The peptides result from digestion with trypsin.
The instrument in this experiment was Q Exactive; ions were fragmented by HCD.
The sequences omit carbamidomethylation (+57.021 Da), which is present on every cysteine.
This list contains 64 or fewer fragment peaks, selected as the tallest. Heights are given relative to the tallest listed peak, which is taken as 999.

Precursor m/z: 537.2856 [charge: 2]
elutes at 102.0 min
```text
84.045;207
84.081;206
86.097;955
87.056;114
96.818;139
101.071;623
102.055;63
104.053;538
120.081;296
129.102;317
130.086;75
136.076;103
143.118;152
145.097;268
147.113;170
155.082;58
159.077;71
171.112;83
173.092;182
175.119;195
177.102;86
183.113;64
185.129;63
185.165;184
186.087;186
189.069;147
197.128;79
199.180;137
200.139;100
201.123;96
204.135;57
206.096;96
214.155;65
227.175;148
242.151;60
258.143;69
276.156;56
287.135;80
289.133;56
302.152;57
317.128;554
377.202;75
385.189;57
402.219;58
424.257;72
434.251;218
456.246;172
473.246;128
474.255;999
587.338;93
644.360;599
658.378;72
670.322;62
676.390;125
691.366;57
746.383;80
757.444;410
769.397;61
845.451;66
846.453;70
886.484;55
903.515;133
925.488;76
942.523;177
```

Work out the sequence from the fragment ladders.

The neutral mass is 1072.557 Da for the 2+ precursor at m/z 537.2856.

y ions in order from the C-terminus, measured from water plus a proton (19.018):
y1 147.113: +128.095 = K
y2 276.156: +129.043 = E
y3 377.202: +101.046 = T
y4 474.255: +97.053 = P
y5 587.338: +113.083 = L/I
y6 644.360: +57.022 = G
y7 757.444: +113.084 = L/I
y9 942.523: +185.079 = maybe A + N, or G + Q; order not shown
Spacing between the final y ion and MH+: 131.04 = M

b series, N-terminal residue first, counted from a proton (1.007):
b2 189.069: +188.062 = maybe G + M, or S + T; order not shown
b3 317.128: +128.059 = Q

From b 189.069, y 942.523 and the neutral mass: 57.02 = G

The spectrum is assigned to MGQLGIPTEK, calculated mass 1072.559 Da. The ladders do not distinguish L from I.

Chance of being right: 99%
Interpreted peaks:
mz,ion
474.255,y4
86.097,immonium L/I
101.071,immonium Q
644.360,y6
317.128,b3
104.053,immonium M
757.444,y7
129.102,y1-H2O
434.251,y8-H2O(2+)
84.045,immonium E-H2O
84.081,immonium K-NH3
186.087,int(GQ)
942.523,y9
456.246,y4-H2O
147.113,y1
143.118,int(LG-CO)
189.069,b2
587.338,y5
171.112,int(LG)
130.086,y1-NH3
377.202,y3
258.143,y2-H2O
214.155,int(QL-CO)
102.055,immonium E
242.151,int(QL)
276.156,y2
289.133,a3